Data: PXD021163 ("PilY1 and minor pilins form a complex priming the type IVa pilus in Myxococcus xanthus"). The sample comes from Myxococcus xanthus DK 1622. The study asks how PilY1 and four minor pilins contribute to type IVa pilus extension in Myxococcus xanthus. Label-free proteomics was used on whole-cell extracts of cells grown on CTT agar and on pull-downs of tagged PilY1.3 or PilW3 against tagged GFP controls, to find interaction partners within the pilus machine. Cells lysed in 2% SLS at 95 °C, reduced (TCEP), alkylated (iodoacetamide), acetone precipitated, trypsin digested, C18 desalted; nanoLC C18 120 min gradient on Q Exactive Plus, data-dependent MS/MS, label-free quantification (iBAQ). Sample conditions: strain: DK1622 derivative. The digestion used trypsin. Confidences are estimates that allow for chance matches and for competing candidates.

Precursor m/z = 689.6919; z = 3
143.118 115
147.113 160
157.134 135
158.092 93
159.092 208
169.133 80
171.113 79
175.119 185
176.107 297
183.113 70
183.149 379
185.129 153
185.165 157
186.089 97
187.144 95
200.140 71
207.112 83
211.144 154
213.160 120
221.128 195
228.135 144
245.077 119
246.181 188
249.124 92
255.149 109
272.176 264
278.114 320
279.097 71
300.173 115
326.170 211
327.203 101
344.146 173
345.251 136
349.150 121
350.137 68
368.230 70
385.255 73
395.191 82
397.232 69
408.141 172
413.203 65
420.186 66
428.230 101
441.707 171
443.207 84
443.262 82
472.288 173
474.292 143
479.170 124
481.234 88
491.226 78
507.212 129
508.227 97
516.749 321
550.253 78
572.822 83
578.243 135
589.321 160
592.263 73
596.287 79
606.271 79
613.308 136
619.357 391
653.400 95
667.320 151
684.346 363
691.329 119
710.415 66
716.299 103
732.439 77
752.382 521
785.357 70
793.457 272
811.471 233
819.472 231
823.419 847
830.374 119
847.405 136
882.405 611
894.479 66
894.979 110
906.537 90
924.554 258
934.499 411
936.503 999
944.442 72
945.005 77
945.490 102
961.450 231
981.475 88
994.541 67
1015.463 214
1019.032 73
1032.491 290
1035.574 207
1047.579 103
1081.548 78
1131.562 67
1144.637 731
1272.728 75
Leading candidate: WLQNAAYNAVLAYDEVVK
Match confidence: 99%
Modified residues: none; Calculated monoisotopic mass: 2066.0473 Da; Share of listed intensity explained: 39%; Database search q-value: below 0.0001; Protein match: Tetratricopeptide repeat protein (MXAN_4870, Q1D2U5); Location: 556-573; Species: Myxococcus xanthus; Precursor neutral mass: 2066.054 Da; Order not fixed by the main ion series: W1-L2, N4-A5
Assigned peaks: 936.50 (y8), 823.42 (y7), 752.38 (y6), 684.35 (b6), 1032.49 (b9), 272.18 (a2), 961.45 (b8), 1015.46 (b9-NH3), 159.09 (imm(W)), 1035.57 (y9), 246.18 (y2), 344.15 (internal DEV), 408.14 (internal YDE), 589.32 (y5), 147.11 (y1), 667.32 (b6-NH3), 474.29 (y4), 613.31 (b5), 345.25 (y3), 847.41 (b7), 507.21 (internal YDEV), 349.15 (internal AYN), 830.37 (b7-NH3), 300.17 (b2), 428.23 (b3), 596.29 (b5-NH3), 350.14 (internal AYD), 1131.56 (b10), 420.19 (internal NAAY)